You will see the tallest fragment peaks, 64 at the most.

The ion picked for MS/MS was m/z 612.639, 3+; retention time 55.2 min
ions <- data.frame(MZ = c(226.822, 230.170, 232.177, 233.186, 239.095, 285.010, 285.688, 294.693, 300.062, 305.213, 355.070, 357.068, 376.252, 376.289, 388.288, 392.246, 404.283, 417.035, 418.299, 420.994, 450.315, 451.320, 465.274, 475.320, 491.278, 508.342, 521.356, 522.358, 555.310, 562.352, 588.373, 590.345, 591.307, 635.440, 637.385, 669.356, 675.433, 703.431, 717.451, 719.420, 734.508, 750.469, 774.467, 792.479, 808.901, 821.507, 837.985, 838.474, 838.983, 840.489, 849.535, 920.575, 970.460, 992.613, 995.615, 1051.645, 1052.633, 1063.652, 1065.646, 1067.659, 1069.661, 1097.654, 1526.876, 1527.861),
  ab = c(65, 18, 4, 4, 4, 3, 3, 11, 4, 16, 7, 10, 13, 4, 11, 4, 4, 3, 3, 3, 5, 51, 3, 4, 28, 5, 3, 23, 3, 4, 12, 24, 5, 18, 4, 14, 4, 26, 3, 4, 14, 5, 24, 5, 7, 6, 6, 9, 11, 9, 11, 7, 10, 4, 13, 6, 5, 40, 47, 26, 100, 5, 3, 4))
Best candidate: (+304.21)-SYNWDM(+15.99)MHK(+304.21) (prob. 0.85)
Matched intensity: 16%
Neutral mass: 1834.895 Da
Order not fixed by the main ion series: W4-D5
Fragment annotation: {"y2++": 294.69, "whole tag": 305.21, "b1": 392.25, "y1": 451.32, "b2": 555.31, "y2": 588.37, "precursor-CH4SO+++": 591.31, "b3": 669.36, "y3": 719.42, "b5": 970.46}

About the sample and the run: Proteolysis: trypsin. The data come from Orbitrap Fusion Lumos.